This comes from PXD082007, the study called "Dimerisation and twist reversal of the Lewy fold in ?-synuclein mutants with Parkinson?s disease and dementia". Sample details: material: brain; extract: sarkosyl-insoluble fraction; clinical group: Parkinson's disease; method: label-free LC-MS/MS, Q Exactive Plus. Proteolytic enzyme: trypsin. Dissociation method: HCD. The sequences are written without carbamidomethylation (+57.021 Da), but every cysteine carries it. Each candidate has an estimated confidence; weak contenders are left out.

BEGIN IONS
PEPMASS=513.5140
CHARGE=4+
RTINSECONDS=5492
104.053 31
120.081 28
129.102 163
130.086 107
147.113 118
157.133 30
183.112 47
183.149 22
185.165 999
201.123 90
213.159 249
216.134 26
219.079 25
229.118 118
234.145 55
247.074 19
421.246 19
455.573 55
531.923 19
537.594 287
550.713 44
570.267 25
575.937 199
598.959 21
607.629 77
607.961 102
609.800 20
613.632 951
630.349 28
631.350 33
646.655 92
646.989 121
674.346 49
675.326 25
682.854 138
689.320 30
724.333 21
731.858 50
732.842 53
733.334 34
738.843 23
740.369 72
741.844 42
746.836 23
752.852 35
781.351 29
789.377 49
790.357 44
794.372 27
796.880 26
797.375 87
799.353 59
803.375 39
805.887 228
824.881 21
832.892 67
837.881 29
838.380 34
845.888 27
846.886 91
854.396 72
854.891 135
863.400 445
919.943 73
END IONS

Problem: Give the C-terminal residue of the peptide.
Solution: Lysine [K].

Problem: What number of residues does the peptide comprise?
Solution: Peptide length = 17 residues.

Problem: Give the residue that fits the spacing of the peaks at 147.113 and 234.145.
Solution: They sit 87.032 apart, and that matches serine (S) (residue mass 87.032).

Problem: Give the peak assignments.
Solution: 147.113: y1, 234.145: y2, 682.854: y11++, 455.573: y11+++, 740.369: y12++, 805.887: y13++, 537.594: y13+++, 863.400: y14++, 575.937: y14+++, 919.943: y15++, 613.632: y15+++, 646.655: y16+++, 213.159: b2, 129.102: y1-H2O, 130.086: y1-NH3, 216.134: y2-H2O, 674.346: y11-NH3++, 731.858: y12-NH3++, 796.880: y13-H2O++, 797.375: y13-NH3++, 854.396: y14-H2O++, 854.891: y14-NH3++, 185.165: a2, 201.123: internal LD-CO, 219.079: internal DM-CO, 229.118: internal LD, 247.074: internal DM, 104.053: immonium M, 646.989: y16+++ isotope

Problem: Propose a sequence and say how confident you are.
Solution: {"LVLDMDSSRTRWQQTSK": "very strong, 99%"}

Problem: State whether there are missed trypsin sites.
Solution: 2 skipped, after R9 and R11.

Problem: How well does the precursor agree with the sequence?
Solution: The mass error is +0.2 ppm, as the calculated m/z is 513.5139.